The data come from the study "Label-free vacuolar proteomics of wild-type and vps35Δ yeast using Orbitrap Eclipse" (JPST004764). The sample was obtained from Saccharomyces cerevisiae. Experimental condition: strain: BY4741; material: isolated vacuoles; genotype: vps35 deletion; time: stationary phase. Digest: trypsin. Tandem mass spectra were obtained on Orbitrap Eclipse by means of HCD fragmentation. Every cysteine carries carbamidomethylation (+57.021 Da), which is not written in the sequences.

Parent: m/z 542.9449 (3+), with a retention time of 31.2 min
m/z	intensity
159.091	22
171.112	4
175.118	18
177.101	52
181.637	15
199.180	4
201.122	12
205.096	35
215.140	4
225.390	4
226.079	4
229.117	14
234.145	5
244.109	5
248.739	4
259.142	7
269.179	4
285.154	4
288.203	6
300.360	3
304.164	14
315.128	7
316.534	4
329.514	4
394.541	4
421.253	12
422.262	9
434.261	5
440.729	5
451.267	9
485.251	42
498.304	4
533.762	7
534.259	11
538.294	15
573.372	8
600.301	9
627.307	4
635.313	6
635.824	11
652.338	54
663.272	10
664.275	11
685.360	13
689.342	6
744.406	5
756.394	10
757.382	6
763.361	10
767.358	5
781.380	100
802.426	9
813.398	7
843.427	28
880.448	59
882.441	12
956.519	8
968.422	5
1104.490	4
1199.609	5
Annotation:
234.15: y2
434.26: y4
685.36: y7
756.39: y8
843.43: y9
956.52: y10
1199.61: y12
600.30: y12(2+)
635.82: y13(2+)
757.38: y15(2+)
171.11: b2
627.31: y13-NH3(2+)
767.36: b7-NH3
159.09: immonium W
What it could be:
1. LGWANELSAGGHTVSK (very strong, 99%)
Formula: C71H111N21O23
Mass error: -2.0 ppm
Matched intensity: 17%
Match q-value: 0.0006
From protein: A-factor-processing enzyme (STE23, Q06010)
Location: 363-378
Protein's organism: Saccharomyces cerevisiae
Neutral mass: 1625.813 Da